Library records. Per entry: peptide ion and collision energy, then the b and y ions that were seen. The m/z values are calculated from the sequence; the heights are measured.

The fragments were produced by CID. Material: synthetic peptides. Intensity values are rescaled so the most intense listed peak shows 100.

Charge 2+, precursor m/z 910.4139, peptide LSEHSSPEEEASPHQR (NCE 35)
303.178 1 y(2)
440.236 1 y(3)
467.225 8 b(4)
477.225 1 y(8)^2
537.289 43 y(4)
554.257 13 b(5)
590.273 1 y(10)^2
624.321 31 y(5)
633.789 1 y(11)^2
641.289 17 b(6)
642.273 6 b(12)^2
677.305 4 y(12)^2
695.358 24 y(6)
738.342 3 b(7)
745.835 18 y(13)^2
810.356 3 y(14)^2
824.401 16 y(7)
853.872 4 y(15)^2
867.384 7 b(8)
953.444 10 y(8)
996.427 11 b(9)
1082.486 4 y(9)
1125.469 17 b(10)
1179.539 100 y(10)
1196.507 14 b(11)
1266.571 49 y(11)
1283.539 23 b(12)
1353.603 40 y(12)
1380.591 2 b(13)
1490.662 1 y(13)
1517.650 5 b(14)
1645.709 4 b(15)

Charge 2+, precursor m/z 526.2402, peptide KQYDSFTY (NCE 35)
182.081 39 y(1)
283.129 26 y(2)
420.224 6 b(3)
430.197 5 y(3)
435.703 25 b(7)^2
517.229 88 y(4)
535.251 5 b(4)
622.283 6 b(5)
632.256 4 y(5)
769.352 37 b(6)
795.320 5 y(6)
870.399 100 b(7)

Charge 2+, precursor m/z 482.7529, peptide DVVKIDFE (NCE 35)
148.060 4 y(1)
215.103 32 b(2)
295.129 7 y(2)
314.171 9 b(3)
375.705 2 y(6)^2
409.226 1 b(7)^2
410.156 2 y(3)
442.266 2 b(4)
523.240 3 y(4)
555.350 3 b(5)
651.335 24 y(5)
670.377 8 b(6)
750.403 100 y(6)
817.445 17 b(7)